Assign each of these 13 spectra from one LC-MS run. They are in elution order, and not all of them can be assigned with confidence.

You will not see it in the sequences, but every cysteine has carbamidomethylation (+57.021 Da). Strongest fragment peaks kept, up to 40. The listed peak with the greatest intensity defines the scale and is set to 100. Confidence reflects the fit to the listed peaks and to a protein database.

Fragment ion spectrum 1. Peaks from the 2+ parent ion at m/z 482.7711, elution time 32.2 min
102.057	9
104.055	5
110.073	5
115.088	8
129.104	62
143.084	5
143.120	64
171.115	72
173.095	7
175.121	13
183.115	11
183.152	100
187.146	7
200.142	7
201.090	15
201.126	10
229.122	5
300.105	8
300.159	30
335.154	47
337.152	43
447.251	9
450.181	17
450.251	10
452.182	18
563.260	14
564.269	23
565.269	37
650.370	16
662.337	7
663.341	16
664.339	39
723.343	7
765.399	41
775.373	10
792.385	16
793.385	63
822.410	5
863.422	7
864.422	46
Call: AKN[Deamidated]SIAGFR
Match confidence: 0.90
Formula: C42H69N13O13
Monoisotopic mass: 963.5138 Da
Bond coverage: 5 of 8
Source protein: Large ribosomal subunit protein uL5 (rplE, A0AAW9KBD3)
Protein positions: 70-78
Residues the ladder does not order: S4-I5, A6-F8
Fragment ions: 175.121 (y1); 450.251 (y4); 650.370 (y6); 765.399 (y7); 447.251 (y8++); 200.142 (b2); 183.115 (b2-NH3)

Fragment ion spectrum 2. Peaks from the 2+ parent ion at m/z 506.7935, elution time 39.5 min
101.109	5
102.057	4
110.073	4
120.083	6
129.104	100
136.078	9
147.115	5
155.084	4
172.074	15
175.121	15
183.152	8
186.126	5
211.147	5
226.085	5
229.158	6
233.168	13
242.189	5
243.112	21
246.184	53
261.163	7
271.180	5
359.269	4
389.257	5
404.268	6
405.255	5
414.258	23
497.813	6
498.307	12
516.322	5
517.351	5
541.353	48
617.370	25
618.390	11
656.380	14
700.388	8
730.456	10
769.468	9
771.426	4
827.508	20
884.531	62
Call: NGAIDPVIGR isolated at M+1
Match confidence: 0.99
Formula: C43H74N14O14
Monoisotopic mass: 1010.5509 Da
Bond coverage: 5 of 9
Source protein: ATP-dependent Clp protease ATP-binding subunit (RAK27_07460, A0AAW9K242)
Protein positions: 117-126
Residues the ladder does not order: N1-G2, P6-G9
Fragment ions: 175.121 (y1); 541.353 (y5); 271.180 (y5++); 656.380 (y6); 769.468 (y7); 172.074 (b2); 243.112 (b3); 226.085 (b3-NH3)

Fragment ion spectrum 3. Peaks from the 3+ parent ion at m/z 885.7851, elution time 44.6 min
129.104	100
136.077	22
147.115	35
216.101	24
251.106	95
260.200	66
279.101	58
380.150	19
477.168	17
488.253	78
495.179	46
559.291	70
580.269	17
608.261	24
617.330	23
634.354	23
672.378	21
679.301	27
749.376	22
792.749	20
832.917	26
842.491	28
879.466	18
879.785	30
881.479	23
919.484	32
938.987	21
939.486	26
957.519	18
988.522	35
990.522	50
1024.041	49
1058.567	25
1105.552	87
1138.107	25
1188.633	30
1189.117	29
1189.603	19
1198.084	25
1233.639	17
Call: DYTDLAVDKGTEIKN[Deamidated]AAVDATSDIK isolated at M+1
Match confidence: 0.90
Formula: C113H184N28O45
Monoisotopic mass: 2653.2970 Da
Bond coverage: 15 of 24
Source protein: YtxH domain-containing protein (RAK27_06805, A0AAW9K207)
Protein positions: 50-74
Residues the ladder does not order: D1-Y2, K9-I13, A17-V18, A20-D23
Fragment ions: 147.115 (y1); 260.200 (y2); 634.354 (y6); 749.376 (y7); 919.484 (y9); 990.522 (y10); 1105.552 (y11); 1233.639 (y12); 617.330 (y12++); 881.479 (y17++); 938.987 (y18++); 988.522 (y19++); 1024.041 (y20++); 1138.107 (y22++); 1188.633 (y23++); 792.749 (y23+++); 279.101 (b2); 380.150 (b3); 495.179 (b4); 608.261 (b5); 679.301 (b6); 832.917 (b15++); 1198.084 (b23++); 129.104 (y1-H2O); 477.168 (b4-H2O); 251.106 (a2); 580.269 (a5); 879.785 (precursor-NH3+++); 136.077 (imm Y); 939.486 (y18++ isotope)

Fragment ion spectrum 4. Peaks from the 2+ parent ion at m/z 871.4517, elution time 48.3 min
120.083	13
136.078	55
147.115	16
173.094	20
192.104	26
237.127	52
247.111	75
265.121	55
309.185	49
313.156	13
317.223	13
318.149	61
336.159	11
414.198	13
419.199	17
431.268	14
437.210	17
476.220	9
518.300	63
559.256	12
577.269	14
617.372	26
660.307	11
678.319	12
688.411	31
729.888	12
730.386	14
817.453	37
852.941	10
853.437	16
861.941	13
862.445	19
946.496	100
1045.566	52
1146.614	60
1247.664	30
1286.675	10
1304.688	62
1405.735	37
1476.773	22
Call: YTATGTTVEEAVSNGLK isolated at M+1
Match confidence: 0.99
Formula: C74H121N19O29
Monoisotopic mass: 1739.8578 Da
Bond coverage: 14 of 16
Source protein: RNA-binding protein KhpB (jag, A0AAW9K8E4)
Protein positions: 4-20
Residues the ladder does not order: Y1-T2, G15-L16
Fragment ions: 147.115 (y1); 317.223 (y3); 431.268 (y4); 518.300 (y5); 617.372 (y6); 688.411 (y7); 817.453 (y8); 946.496 (y9); 1045.566 (y10); 1146.614 (y11); 1247.664 (y12); 1304.688 (y13); 1405.735 (y14); 1476.773 (y15); 265.121 (b2); 336.159 (b3); 437.210 (b4); 1286.675 (y13-H2O); 729.888 (y15-H2O++); 247.111 (b2-H2O); 318.149 (b3-H2O); 419.199 (b4-H2O); 476.220 (b5-H2O); 577.269 (b6-H2O); 678.319 (b7-H2O); 237.127 (a2); 861.941 (precursor-H2O++); 173.094 (int(TA)); 136.078 (imm Y); 730.386 (y15-H2O++ isotope); 862.445 (precursor-H2O++ isotope)

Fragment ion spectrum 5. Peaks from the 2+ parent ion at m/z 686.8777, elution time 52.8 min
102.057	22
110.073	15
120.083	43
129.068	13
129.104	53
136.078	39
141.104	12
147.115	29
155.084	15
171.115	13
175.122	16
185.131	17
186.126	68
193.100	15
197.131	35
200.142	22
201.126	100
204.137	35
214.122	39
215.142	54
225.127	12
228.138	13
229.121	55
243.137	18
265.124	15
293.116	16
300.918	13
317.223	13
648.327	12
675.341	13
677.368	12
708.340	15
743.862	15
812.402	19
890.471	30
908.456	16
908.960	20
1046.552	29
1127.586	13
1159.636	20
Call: NVIGEVLSN[Deamidated]EGLK
Match confidence: 0.75
Fragment ions: 147.115 (y1); 317.223 (y3); 648.327 (y6); 1046.552 (y10); 1159.636 (y11); 214.122 (b2); 129.104 (y1-H2O); 186.126 (a2); 102.057 (imm E)

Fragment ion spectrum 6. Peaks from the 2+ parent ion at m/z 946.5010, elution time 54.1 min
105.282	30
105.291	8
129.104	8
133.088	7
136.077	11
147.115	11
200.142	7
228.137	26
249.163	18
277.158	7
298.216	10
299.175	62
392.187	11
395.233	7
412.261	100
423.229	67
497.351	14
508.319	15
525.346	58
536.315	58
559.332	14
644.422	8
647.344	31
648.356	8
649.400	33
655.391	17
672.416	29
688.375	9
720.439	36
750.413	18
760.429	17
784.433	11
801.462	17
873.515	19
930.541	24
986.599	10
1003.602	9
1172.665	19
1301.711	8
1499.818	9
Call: LYDPTEGEILIGNESLK isolated at M+1
Match confidence: 0.99
Formula: C84H135N19O30
Monoisotopic mass: 1889.9622 Da
Bond coverage: 9 of 16
Source protein: ABC transporter ATP-binding protein (RAK27_02130, A0AAW9JUZ0)
Protein positions: 380-396
Residues the ladder does not order: L1-Y2, P4-T5, G7-E8, G12-L16
Fragment ions: 147.115 (y1); 647.344 (y6); 760.429 (y7); 873.515 (y8); 986.599 (y9); 1172.665 (y11); 1301.711 (y12); 1499.818 (y14); 750.413 (y14++); 277.158 (b2); 392.187 (b3); 129.104 (y1-H2O); 249.163 (a2); 136.077 (imm Y)

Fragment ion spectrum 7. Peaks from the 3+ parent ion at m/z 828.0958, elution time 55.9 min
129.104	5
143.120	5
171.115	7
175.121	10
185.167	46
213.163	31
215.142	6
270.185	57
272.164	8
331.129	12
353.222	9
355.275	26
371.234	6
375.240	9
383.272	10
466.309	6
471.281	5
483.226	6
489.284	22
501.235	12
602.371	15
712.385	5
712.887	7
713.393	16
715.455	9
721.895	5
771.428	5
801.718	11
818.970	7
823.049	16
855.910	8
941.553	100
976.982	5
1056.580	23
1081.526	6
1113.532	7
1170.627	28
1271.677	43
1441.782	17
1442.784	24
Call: not identified

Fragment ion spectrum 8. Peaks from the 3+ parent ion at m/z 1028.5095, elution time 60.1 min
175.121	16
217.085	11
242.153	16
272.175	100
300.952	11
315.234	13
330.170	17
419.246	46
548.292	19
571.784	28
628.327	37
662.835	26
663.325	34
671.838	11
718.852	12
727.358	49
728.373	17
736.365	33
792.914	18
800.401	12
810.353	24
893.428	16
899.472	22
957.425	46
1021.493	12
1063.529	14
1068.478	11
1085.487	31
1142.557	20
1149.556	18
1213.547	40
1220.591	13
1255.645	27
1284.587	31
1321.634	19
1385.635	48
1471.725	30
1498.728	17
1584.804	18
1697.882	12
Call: ETADRLNVENISEIITAQQFM[Oxidation]DEFPR isolated at M+1
Match confidence: 0.99
Formula: C132H208N36O47S
Monoisotopic mass: 3081.4713 Da
Bond coverage: 17 of 25
Source protein: asparagine synthase (glutamine-hydrolyzing) (asnB, A0AAW9JPU1)
Protein positions: 304-329
Residues the ladder does not order: E1-N7, E9-N10, M21-D22
Fragment ions: 175.121 (y1); 272.175 (y2); 419.246 (y3); 548.292 (y4); 810.353 (y6); 957.425 (y7); 1085.487 (y8); 1213.547 (y9); 1284.587 (y10); 1385.635 (y11); 1498.728 (y12); 800.401 (b7); 899.472 (b8); 1142.557 (b10); 571.784 (b10++); 1255.645 (b11); 628.327 (b11++); 671.838 (b12++); 1471.725 (b13); 736.365 (b13++); 1584.804 (b14); 792.914 (b14++); 1697.882 (b15); 893.428 (y7-CH4SO); 1021.493 (y8-CH4SO); 1149.556 (y9-CH4SO); 1220.591 (y10-CH4SO); 1321.634 (y11-CH4SO); 662.835 (b12-H2O++); 663.325 (b12-NH3++); 727.358 (b13-H2O++); 217.085 (int(SE)); 330.170 (int(ISE))

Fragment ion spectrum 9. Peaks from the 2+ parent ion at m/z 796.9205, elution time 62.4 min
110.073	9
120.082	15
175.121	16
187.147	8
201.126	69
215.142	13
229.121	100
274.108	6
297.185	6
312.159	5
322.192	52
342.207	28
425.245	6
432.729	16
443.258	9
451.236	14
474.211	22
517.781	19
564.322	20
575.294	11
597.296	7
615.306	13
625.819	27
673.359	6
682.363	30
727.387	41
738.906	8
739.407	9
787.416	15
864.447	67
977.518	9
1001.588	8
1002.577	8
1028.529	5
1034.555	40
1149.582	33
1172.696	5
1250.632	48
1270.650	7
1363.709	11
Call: DLLTDGIHYLEFR isolated at M+1
Match confidence: 0.99
Formula: C73H110N18O22
Monoisotopic mass: 1590.8042 Da
Bond coverage: 12 of 12
Source protein: Glutathione biosynthesis bifunctional protein GshAB (gshAB, A0AAW9KDN7)
Protein positions: 275-287
Residues the ladder does not order: none
Fragment ions: 175.121 (y1); 322.192 (y2); 451.236 (y3); 564.322 (y4); 727.387 (y5); 864.447 (y6); 432.729 (y6++); 1034.555 (y8); 517.781 (y8++); 1149.582 (y9); 575.294 (y9++); 1250.632 (y10); 625.819 (y10++); 1363.709 (y11); 682.363 (y11++); 738.906 (y12++); 229.121 (b2); 342.207 (b3); 443.258 (b4); 615.306 (b6); 1270.650 (b11); 673.359 (y11-H2O++); 425.245 (b4-H2O); 597.296 (b6-H2O); 201.126 (a2); 787.416 (precursor-H2O++); 187.147 (int(LT-CO)); 215.142 (int(LT)); 274.108 (int(TDG)); 110.073 (imm H); 120.082 (imm F); 739.407 (y12++ isotope)

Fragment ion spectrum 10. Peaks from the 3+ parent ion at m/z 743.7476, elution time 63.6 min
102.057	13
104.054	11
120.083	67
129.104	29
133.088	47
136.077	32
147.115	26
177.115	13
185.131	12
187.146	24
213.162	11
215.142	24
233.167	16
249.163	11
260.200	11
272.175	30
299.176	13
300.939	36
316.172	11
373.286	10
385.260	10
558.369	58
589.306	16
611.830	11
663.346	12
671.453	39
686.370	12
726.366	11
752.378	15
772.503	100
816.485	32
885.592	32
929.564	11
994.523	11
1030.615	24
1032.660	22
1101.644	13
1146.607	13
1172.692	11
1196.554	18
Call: MKETVYIDSEFITLGQLLK isolated at M+1
Match confidence: 0.99
Formula: C102H166N22O31S
Monoisotopic mass: 2227.1810 Da
Bond coverage: 10 of 18
Source protein: S4 domain-containing protein YaaA (yaaA, A0AAW9JVV7)
Protein positions: 1-19
Residues the ladder does not order: M1-V5, I7-E10, G15-Q16
Fragment ions: 147.115 (y1); 260.200 (y2); 373.286 (y3); 187.146 (y3++); 558.369 (y5); 671.453 (y6); 772.503 (y7); 885.592 (y8); 1032.660 (y9); 589.306 (b5); 752.378 (b6); 129.104 (y1-H2O); 215.142 (int(IT)); 299.176 (int(LGQ)); 102.057 (imm E); 104.054 (imm M); 120.083 (imm F); 136.077 (imm Y)

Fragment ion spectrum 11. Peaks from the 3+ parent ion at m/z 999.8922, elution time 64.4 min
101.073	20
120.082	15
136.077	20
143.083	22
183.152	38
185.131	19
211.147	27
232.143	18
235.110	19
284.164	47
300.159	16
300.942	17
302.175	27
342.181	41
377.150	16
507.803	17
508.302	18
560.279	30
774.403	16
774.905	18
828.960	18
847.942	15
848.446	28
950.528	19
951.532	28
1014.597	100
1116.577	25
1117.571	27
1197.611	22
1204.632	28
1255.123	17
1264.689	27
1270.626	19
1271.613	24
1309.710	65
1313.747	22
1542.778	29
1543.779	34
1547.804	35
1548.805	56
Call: unknown

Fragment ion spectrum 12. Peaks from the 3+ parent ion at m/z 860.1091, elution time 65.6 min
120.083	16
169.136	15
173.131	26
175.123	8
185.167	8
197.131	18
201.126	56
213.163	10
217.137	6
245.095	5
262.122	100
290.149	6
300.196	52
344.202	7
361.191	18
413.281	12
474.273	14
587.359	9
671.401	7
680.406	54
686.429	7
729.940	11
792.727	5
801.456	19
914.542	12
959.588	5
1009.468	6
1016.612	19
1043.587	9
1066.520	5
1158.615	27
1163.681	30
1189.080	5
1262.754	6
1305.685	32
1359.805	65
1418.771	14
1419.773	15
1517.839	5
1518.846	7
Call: unknown

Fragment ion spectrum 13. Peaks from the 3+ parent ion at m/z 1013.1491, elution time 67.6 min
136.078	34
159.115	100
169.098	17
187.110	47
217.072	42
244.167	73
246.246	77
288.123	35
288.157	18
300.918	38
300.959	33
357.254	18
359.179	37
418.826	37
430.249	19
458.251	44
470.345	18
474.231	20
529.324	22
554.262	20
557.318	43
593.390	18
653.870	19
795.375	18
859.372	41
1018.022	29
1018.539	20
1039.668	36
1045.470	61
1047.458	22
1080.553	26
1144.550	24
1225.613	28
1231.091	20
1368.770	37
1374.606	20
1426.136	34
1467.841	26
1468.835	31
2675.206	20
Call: SVTADTGMDVLTHAIESYVSVM[Oxidation]ASDYTR isolated at M+2
Match confidence: 0.90
Formula: C128H203N33O48S2
Monoisotopic mass: 3034.3900 Da
Bond coverage: 8 of 27
Residues the ladder does not order: S1-V2, A4-D5, G7-Y18, S20-V21, M22-S24, D25-R28
Fragment ions: 554.262 (y4); 859.372 (y7); 1045.470 (y9); 1144.550 (y10); 1231.091 (y22++); 187.110 (b2); 288.157 (b3); 474.231 (b5); 795.375 (y7-CH4SO); 169.098 (b2-H2O); 159.115 (a2); 288.123 (int(TAD)); 136.078 (imm Y)

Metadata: Sample details: material: bacterial cells; medium: meat simulation medium; time: exponential growth phase. Peptides were generated by digestion with trypsin. The spectra come from Q Exactive HF-X, and fragmentation was by HCD.